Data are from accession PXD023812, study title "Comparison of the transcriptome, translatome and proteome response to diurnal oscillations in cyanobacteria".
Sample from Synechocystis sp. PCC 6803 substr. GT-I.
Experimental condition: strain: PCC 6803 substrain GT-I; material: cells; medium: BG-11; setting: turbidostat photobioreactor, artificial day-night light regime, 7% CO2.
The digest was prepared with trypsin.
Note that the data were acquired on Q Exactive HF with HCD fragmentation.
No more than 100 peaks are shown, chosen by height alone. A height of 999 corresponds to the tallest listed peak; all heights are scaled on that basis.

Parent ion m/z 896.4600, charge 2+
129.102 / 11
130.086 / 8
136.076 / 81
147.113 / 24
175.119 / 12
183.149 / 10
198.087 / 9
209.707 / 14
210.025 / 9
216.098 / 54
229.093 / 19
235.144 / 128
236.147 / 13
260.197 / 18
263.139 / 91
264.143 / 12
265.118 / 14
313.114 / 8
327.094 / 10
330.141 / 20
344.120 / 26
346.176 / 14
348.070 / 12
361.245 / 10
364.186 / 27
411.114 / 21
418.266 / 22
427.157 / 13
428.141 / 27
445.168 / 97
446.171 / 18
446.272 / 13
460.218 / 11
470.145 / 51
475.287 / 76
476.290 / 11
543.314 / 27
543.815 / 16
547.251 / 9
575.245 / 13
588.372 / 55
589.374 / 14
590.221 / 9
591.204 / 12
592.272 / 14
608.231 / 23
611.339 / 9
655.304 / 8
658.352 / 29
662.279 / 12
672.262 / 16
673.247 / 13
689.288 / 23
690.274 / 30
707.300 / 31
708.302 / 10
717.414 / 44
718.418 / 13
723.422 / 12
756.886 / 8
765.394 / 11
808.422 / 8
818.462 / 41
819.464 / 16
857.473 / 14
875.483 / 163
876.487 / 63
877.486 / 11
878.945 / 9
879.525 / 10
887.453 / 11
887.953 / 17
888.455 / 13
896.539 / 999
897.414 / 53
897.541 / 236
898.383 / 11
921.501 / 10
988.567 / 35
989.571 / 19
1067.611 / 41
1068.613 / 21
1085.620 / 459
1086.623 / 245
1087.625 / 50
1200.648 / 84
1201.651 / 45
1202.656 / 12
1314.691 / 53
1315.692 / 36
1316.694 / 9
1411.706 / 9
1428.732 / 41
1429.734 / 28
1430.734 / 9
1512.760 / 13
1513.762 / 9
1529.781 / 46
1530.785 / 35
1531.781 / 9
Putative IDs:
  VYTNNDPLGTELGGTLK (confident)
Elemental formula: C78H126N20O28; Calculated mass: 1790.9050 Da; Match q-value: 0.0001; Protein match: Glycerol-3-phosphate dehydrogenase [NAD(P)+] (gpsA, P73033); Location: 155-171; Taxon: Synechocystis sp.; Neutral mass: 1790.905 Da; Order not shown by the fragments: V1-Y2
Peak assignments: 1085.620 is y11; 1086.623 is y11 M+1; 875.483 is y9; 235.144 is a2; 445.168 is internal-TNND; 263.139 is b2; 1200.648 is y12; 136.076 is Y immonium; 475.287 is y5; 876.487 is y9 M+1; 588.372 is y6; 216.098 is internal-TN; 1314.691 is y13; 1087.625 is y11 M+2; 1529.781 is y15; 1201.651 is y12 M+1; 717.414 is y7; 818.462 is y8; 1067.611 is y11-18; 1428.732 is y14; 1315.692 is y13 M+1; 1530.785 is y15 M+1; 988.567 is y10; 707.300 is b6; 690.274 is b6-17; 1429.734 is y14 M+1; 364.186 is b3; 543.314 is y11^2+; 344.120 is internal-NND; 147.113 is y1; 689.288 is b6-18; 418.266 is y4; 1068.613 is y11-18 M+1; 330.141 is internal-TNN; 229.093 is internal-NN; 989.571 is y10 M+1; 446.171 is internal-TNND M+1; 260.197 is y2; 887.953 is precursor-17^2+; 819.464 is y8 M+1; 543.815 is y11^2+ M+1; 346.176 is b3-18; 589.374 is y6 M+1; 857.473 is y9-18; 592.272 is b5; 265.118 is internal-YT; 718.418 is y7 M+1; 236.147 is a2 M+1; 1512.760 is y15-17; 575.245 is b5-17; 888.455 is precursor-17^2+ M+1; 264.143 is b2 M+1; 1202.656 is y12 M+2; 887.453 is precursor-18^2+; 476.290 is y5 M+1; 877.486 is y9 M+2; 129.102 is y1-18; 460.218 is b4-18; 765.394 is y15^2+; 708.302 is b6 M+1; 361.245 is y3; 1316.694 is y13 M+2; 1531.781 is y15 M+2; 1513.762 is y15-17 M+1; 1430.734 is y14 M+2; 611.339 is internal-PLGTEL; 1411.706 is y14-17; 198.087 is internal-TN-18; 130.086 is y1-17; 756.886 is y15-17^2+